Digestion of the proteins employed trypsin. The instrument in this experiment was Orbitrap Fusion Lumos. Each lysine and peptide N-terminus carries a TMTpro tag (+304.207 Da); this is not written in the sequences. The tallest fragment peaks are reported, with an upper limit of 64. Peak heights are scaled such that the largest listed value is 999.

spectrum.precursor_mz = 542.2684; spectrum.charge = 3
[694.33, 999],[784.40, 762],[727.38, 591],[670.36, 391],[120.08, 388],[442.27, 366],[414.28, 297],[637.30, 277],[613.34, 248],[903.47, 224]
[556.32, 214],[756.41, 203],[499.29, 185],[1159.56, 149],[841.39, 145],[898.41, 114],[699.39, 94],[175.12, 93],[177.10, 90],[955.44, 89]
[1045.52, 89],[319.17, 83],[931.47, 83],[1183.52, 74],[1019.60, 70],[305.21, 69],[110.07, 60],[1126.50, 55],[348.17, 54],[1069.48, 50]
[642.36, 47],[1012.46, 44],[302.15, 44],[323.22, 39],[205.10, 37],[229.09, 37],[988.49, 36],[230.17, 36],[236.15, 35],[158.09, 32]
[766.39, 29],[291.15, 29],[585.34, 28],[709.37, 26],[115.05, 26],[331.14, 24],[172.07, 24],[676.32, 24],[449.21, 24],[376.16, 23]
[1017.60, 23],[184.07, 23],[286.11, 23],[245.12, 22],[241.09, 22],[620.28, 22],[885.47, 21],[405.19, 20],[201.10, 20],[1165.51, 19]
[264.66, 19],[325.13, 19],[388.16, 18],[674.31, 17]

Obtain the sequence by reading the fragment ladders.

The precursor has m/z 542.2684 and charge 3+, which gives a neutral mass of 1623.783 Da.

With water plus a proton (19.018) as the starting point, the y ladder from the C-terminus reads:
y1 175.12: +156.10 = R
y3 319.17: +144.05 = a gap (could be G + S, in either order)
y ion 637.30: +318.13 = a gap of unknown composition
y ion 694.33: +57.03 = G
y ion 841.39: +147.06 = F
y ion 898.41: +57.02 = G
y ion 955.44: +57.03 = G
y ion 1012.46: +57.02 = G
y ion 1069.48: +57.02 = G
y ion 1126.50: +57.02 = G
y ion 1183.52: +57.02 = G
From the last y ion up to MH+: 441.27 = H with the terminal +304.21

b ladder from the N-terminus, baseline proton = 1.007:
b1 442.27: +441.26 = H with the terminal +304.21
b2 499.29: +57.02 = G
b3 556.32: +57.03 = G
b4 613.34: +57.02 = G
b5 670.36: +57.02 = G
b6 727.38: +57.02 = G
b7 784.40: +57.02 = G
b8 931.47: +147.07 = F
b9 988.49: +57.02 = G
b10 1045.52: +57.03 = G
b ion 1159.56: +114.04 = perhaps N, or G + G

From b 1159.56, y 319.17 and the neutral mass: 147.07 = F

Putting the steps together: HGGGGGGFGG(114.04 Da)F(144.05 Da)R. This is not a full sequence.

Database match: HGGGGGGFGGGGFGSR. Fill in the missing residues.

The gap of 114.04 is GG, calculated 114.043.
The gap of 144.05 is GS, calculated 144.053.
The peptide's calculated mass is 1623.783 Da.

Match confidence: 0.99
Annotation: 694.33 (y8) | 784.40 (b7) | 727.38 (b6) | 670.36 (b5) | 120.08 (immonium F) | 442.27 (b1) | 414.28 (a1) | 637.30 (y7) | 613.34 (b4) | 903.47 (a8) | 556.32 (b3) | 756.41 (a7) | 499.29 (b2) | 1159.56 (b12) | 841.39 (y9) | 898.41 (y10) | 699.39 (a6) | 175.12 (y1) | 177.10 (int GF-28) | 955.44 (y11) | 1045.52 (b10) | 319.17 (y3) | 931.47 (b8) | 1183.52 (y15) | 305.21 (tag ion) | 110.07 (immonium H) | 1126.50 (y14) | 1069.48 (y13) | 642.36 (a5) | 1012.46 (y12) | 302.15 (y3-17) | 205.10 (int GF) | 229.09 (int GGGG) | 988.49 (b9) | 158.09 (y1-17) | 766.39 (b7-18) | 585.34 (a4) | 709.37 (b6-18) | 115.05 (int GG) | 172.07 (int GGG) | 676.32 (y8-18) | 449.21 (y4-17) | 245.12 (y2-17) | 620.28 (y7-17) | 1165.51 (y15-18)